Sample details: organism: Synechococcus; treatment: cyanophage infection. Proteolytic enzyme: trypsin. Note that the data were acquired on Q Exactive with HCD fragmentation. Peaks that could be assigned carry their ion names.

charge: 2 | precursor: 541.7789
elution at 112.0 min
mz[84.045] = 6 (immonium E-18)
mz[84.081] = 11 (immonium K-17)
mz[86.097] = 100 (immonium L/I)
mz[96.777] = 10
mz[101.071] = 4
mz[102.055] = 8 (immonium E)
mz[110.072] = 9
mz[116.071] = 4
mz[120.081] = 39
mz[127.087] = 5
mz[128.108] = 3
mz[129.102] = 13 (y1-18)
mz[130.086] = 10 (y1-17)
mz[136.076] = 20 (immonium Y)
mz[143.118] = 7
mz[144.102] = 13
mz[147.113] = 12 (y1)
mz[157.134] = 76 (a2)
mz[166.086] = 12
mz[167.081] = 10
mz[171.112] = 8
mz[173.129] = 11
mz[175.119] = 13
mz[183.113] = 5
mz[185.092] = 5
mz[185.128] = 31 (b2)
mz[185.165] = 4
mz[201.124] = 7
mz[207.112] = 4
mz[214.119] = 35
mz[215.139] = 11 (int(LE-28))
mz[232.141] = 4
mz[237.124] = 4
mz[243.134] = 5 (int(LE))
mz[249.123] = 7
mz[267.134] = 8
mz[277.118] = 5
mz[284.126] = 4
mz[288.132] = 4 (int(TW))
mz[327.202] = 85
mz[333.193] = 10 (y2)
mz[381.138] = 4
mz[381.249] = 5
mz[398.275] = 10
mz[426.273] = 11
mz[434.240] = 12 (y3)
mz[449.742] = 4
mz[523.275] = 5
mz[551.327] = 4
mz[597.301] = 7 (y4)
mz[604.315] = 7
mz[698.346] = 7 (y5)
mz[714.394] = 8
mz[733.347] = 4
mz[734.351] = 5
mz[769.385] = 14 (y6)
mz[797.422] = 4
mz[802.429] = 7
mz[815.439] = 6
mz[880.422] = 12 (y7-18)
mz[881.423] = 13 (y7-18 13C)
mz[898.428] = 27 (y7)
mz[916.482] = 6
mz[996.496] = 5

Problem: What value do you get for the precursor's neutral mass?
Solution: Applying (m/z − 1.00728) × 2 yields 1081.543 Da.

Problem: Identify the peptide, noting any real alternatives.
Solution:
- ALEATYTWK, probability 99%

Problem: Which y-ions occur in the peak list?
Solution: y1, y2, y3, y4, y5, y6 and y7.

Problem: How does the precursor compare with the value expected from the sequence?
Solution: The deviation from the calculated m/z of 541.7795 is -1.1 ppm.